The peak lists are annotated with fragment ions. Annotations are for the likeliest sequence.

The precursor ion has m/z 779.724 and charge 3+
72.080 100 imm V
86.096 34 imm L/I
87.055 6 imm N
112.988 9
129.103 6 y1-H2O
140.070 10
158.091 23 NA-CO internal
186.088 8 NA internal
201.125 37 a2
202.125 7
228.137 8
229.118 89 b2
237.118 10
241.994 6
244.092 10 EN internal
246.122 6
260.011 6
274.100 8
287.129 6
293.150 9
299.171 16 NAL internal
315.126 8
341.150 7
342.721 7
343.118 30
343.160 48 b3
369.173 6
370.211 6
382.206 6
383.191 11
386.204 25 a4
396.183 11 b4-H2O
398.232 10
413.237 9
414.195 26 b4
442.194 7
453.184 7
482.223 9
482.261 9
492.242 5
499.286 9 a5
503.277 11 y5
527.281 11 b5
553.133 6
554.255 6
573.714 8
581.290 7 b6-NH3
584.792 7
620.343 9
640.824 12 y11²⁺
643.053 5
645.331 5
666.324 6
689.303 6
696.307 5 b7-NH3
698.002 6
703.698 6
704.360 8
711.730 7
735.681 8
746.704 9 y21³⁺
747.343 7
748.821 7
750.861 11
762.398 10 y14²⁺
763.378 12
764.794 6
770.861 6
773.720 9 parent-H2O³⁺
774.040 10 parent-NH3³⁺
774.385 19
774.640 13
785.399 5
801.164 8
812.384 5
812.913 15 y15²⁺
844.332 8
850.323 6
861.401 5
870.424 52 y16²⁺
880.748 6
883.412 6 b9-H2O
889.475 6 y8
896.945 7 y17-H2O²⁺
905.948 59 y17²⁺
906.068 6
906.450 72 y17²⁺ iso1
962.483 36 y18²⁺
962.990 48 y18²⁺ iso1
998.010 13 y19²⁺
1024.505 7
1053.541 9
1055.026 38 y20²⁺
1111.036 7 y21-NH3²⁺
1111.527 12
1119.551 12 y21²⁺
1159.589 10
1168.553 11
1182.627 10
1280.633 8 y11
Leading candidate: VENALADTSGVLDYETRPTTGK
Reliability: 99%
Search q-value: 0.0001
Protein match: P-type Cu(+) transporter (zntA1, I3RAY9)
Residues whose order the peaks leave open: S9-V11, L12-Y14, E15-R17, P18-K22

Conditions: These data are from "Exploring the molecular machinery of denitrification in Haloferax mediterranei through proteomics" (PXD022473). In terms of species, the sample is from Haloferax mediterranei ATCC 33500. Recorded for this sample: strain: R-4 (ATCC 33500); material: membrane fraction (detergent micelles); genotype: wild type; treatment: anaerobic with 50 mM nitrate (denitrifying); time: 6 days anaerobic incubation; medium: 20% salt water with 0.5% yeast extract; extract: Triton X-100 solubilised membrane proteins; method: reversed-phase peptide LC, positive ESI QTOF, Auto MS/MS. enzyme=trypsin. Dissociation method: CID.